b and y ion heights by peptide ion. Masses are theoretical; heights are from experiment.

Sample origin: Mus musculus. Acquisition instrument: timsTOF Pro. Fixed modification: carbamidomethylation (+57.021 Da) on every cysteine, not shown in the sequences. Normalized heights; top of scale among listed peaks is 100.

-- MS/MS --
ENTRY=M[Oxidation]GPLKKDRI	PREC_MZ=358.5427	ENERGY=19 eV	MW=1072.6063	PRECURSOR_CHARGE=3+
mz & rel_int [%] & Ion \\
302.12 & 3 & b3 \\
330.21 & 11 & y5(2+) \\
386.76 & 24 & y6(2+) \\
403.23 & 53 & y3 \\
415.20 & 7 & b4 \\
435.28 & 63 & y7(2+) \\
463.79 & 100 & y8(2+) \\
531.32 & 60 & y4 \\
543.30 & 8 & b5 \\
659.42 & 31 & y5 \\
671.39 & 13 & b6 \\
772.50 & 15 & y6 \\
786.42 & 8 & b7 \\

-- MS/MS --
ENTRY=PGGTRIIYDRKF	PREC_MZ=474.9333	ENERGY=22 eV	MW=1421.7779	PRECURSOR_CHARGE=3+
mz & rel_int [%] & Ion \\
450.28 & 8 & y3 \\
469.25 & 32 & b5 \\
582.34 & 22 & b6 \\
606.35 & 8 & y9(2+) \\
634.86 & 26 & y10(2+) \\
663.37 & 100 & y11(2+) \\
728.37 & 27 & y5 \\
841.46 & 19 & y6 \\

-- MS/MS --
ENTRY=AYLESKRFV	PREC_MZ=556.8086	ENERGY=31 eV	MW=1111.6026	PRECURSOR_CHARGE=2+
mz & rel_int [%] & Ion \\
348.19 & 29 & b3 \\
421.26 & 43 & y3 \\
477.23 & 16 & b4 \\
549.35 & 11 & y4 \\
564.27 & 34 & b5 \\
636.38 & 62 & y5 \\
765.43 & 100 & y6 \\
848.46 & 22 & b7 \\
878.51 & 97 & y7 \\
1041.57 & 21 & y8 \\

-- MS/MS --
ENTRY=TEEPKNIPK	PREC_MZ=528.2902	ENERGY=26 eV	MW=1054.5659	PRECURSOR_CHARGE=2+
mz & rel_int [%] & Ion \\
360.14 & 70 & b3 \\
457.19 & 87 & b4 \\
471.29 & 91 & y4 \\
585.29 & 80 & b5 \\
599.39 & 26 & y5 \\
696.44 & 96 & y6 \\
699.33 & 50 & b6 \\
812.41 & 66 & b7 \\
825.48 & 100 & y7 \\
909.47 & 58 & b8 \\
954.53 & 37 & y8 \\

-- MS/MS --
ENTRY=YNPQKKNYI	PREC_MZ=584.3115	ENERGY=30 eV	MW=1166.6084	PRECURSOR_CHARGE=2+
mz & rel_int [%] & Ion \\
537.30 & 41 & y4 \\
665.40 & 29 & y5 \\
759.41 & 50 & b6 \\
793.46 & 30 & y6 \\
873.46 & 59 & b7 \\
890.51 & 41 & y7 \\
1036.52 & 100 & b8 \\

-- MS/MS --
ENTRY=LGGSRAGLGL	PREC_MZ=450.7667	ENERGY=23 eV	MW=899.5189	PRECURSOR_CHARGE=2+
mz & rel_int [%] & Ion \\
542.30 & 23 & b6 \\
586.37 & 19 & y6 \\
599.33 & 27 & b7 \\
712.41 & 100 & b8 \\
730.42 & 55 & y8 \\
769.43 & 17 & b9 \\
787.44 & 53 & y9 \\

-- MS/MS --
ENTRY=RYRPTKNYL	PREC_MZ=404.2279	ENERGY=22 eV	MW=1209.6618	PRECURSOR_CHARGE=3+
mz & rel_int [%] & Ion \\
295.17 & 11 & y2 \\
320.17 & 23 & b2 \\
337.69 & 22 & b5(2+) \\
368.21 & 21 & y6(2+) \\
401.74 & 40 & b6(2+) \\
446.26 & 9 & y7(2+) \\
458.76 & 100 & b7(2+) \\
476.27 & 15 & b3 \\
527.79 & 15 & y8(2+) \\
540.29 & 58 & b8(2+) \\
573.33 & 5 & b4 \\
638.35 & 15 & y5 \\
674.37 & 19 & b5 \\
735.40 & 12 & y6 \\
802.47 & 12 & b6 \\
916.51 & 6 & b7 \\